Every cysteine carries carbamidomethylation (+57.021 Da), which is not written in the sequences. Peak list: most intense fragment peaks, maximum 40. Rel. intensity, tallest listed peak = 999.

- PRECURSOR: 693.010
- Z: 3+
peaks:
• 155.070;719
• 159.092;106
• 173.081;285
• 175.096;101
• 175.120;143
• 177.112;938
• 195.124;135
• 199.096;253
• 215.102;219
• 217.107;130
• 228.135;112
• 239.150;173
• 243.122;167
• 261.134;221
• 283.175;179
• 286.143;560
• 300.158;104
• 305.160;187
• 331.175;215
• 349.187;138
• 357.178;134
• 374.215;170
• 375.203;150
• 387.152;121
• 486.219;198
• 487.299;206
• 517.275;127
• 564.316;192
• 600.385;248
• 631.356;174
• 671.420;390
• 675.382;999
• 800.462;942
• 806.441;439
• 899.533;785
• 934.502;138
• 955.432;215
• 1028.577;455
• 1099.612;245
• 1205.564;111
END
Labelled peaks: 175.120 [y1] | 564.316 [y4] | 806.441 [y6] | 934.502 [y7] | 955.432 [b9]
Possible identities:
1) IPINESADDTSQIEEFIR 90%
Mods: none; Calculated mass: 2076.0011 Da; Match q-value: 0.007; Neutral mass: 2076.008 Da

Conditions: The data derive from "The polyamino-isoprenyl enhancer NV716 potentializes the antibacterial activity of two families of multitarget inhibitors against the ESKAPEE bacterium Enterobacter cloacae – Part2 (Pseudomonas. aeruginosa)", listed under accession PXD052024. Organism of origin: Pseudomonas aeruginosa BWHPSA046. Experimental condition: strain: PAO1; material: total cell lysate; extract: streptavidin enrichment of desthiobiotin-clicked proteins. Protein cleavage by trypsin. MS used: Q Exactive Plus. Fragment peaks have been charge-reduced to 1+ wherever their charge could be determined.